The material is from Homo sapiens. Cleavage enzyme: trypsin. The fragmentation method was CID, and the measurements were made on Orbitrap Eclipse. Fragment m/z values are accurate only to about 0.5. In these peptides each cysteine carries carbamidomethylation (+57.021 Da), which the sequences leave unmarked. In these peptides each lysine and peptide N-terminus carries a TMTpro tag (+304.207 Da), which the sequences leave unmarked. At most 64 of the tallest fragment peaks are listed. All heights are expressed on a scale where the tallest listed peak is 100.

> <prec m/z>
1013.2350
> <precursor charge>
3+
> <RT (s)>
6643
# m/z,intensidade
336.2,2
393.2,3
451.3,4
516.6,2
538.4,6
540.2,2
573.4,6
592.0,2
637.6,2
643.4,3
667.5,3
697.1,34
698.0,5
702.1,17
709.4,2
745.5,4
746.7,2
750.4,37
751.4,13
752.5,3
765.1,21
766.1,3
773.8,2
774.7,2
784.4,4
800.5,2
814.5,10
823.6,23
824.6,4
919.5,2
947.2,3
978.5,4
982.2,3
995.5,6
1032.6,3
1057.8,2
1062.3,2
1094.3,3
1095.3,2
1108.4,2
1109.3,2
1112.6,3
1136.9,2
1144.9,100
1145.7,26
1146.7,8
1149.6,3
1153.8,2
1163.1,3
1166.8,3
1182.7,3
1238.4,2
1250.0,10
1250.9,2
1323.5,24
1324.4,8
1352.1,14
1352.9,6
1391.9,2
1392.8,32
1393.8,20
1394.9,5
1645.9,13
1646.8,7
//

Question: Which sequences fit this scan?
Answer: IGEWELIQESGVPLKPLFGPGY [0.99]

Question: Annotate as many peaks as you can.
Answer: y3 at 336.2, y4 at 393.2, y5 at 540.2, y10++ at 697.1, b9++ at 702.1, y7 at 750.4, y7 isotope at 751.4, b11-H2O++ at 765.1, b12-H2O++ at 814.5, b12++ at 823.6, b5 at 919.5, y15++ at 947.2, b6 at 1032.6, b15++ at 1144.9, y8 at 1182.7, b17++ at 1250.0, b18++ at 1323.5, b19++ at 1352.1, y10 at 1392.8, y10 isotope at 1393.8, b12 at 1645.9, b12 isotope at 1646.8

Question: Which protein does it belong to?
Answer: Ubiquitin carboxyl-terminal hydrolase 5 (USP5, P45974), residues 304 to 325.